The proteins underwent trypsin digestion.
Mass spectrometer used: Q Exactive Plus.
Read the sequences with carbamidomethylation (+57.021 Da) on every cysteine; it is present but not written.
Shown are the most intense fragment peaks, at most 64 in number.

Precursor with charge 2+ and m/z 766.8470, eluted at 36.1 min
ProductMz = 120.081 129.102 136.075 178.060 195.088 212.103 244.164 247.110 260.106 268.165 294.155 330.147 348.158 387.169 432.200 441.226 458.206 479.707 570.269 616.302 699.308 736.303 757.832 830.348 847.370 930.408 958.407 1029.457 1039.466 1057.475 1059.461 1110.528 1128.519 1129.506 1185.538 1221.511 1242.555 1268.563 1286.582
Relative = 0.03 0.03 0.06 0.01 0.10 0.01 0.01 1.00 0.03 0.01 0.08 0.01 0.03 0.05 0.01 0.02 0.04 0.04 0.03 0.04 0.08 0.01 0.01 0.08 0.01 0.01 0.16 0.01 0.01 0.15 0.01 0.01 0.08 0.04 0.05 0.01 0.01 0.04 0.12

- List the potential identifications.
  GHVFEEMQVAGTPM
Estimated probability: 0.99

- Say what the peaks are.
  [(247.110, "y2"), (958.407, "b8"), (1057.475, "b9"), (1286.582, "b12"), (195.088, "b2"), (1128.519, "b10"), (294.155, "b3"), (699.308, "b6"), (830.348, "b7"), (1185.538, "b11"), (387.169, "y4-H2O"), (458.206, "y5-H2O"), (1268.563, "b12-H2O"), (479.707, "b8(2+)"), (120.081, "immonium F"), (570.269, "b5"), (348.158, "y3"), (260.106, "internal MQ"), (441.226, "b4"), (330.147, "y3-H2O"), (1039.466, "b9-H2O"), (930.408, "a8")]

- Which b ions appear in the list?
  b2, b3, b4, b5, b6, b7, b8, b9, b10, b11 and b12.

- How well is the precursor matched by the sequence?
  Expected m/z 766.8472; deviation -0.3 ppm.

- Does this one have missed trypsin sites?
  The peptide contains none.